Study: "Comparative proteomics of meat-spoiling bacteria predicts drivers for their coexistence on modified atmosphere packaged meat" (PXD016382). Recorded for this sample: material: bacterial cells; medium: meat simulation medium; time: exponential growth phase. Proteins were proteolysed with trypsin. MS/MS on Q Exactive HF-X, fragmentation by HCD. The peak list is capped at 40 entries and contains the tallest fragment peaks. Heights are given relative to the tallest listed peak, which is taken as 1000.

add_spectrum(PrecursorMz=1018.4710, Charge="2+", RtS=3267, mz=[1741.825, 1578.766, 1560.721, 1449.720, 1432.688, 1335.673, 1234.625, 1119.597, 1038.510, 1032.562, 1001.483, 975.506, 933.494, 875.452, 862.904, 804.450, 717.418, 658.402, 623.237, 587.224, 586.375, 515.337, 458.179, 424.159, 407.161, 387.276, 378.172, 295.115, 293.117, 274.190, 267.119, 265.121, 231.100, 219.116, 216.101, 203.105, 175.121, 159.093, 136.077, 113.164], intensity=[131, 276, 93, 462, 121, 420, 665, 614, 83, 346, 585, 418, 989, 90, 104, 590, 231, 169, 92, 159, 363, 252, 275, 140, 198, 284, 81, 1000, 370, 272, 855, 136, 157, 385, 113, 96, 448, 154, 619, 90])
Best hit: YMYENTDSVESMAQLVR (0.99)
Chemical formula: C86H134N22O31S2
Theoretical neutral mass: 2034.9027 Da
Mass error: +12.2 ppm
Intensity explained: 81%
Observed mass: 2034.927 Da
What each peak is:
  175.121 y1+ +R
  274.190 y2+ +V
  387.276 y3+ +L
  515.337 y4+ +Q
  586.375 y5+ +A
  717.418 y6+ +M
  804.450 y7+ +S
  933.494 y8+ +E
  1032.562 y9+ +V
  1119.597 y10+ +S
  1234.625 y11+ +D
  1335.673 y12+ +T
  1449.720 y13+ +N
  1578.766 y14+ +E
  1741.825 y15+ +Y
  295.115 b2+ +YM
  458.179 b3+ +Y
  587.224 b4+ +E
  1432.688 y13-NH3+
  862.904 y15-NH3++
  267.119 a2+
  216.101 internal-NT
  265.121 internal-YE-CO
  293.117 internal-YE
  407.161 internal-YEN
  424.159 internal-MYE
  136.077 immonium Y